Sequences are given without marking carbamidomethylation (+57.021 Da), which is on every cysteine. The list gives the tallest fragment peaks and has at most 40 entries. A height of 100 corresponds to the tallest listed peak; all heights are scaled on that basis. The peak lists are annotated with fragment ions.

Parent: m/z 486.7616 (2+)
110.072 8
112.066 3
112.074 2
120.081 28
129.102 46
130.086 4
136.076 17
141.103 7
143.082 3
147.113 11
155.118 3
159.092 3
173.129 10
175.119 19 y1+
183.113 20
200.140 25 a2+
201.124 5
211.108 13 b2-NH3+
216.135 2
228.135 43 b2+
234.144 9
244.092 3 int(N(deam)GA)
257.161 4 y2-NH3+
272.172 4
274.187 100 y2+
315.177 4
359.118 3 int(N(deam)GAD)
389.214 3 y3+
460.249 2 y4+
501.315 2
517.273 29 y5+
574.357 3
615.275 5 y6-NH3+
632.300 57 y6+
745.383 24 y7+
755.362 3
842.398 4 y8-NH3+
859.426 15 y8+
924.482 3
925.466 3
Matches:
1) ININ(deam)GADVR (prob. 99%)
Precursor neutral mass: 971.509 Da

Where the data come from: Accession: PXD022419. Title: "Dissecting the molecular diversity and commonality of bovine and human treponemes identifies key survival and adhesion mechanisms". The sample: organism: Treponema pedis; material: cell pellet. The protein sample was treated with trypsin for digestion. Instrument used: Q Exactive.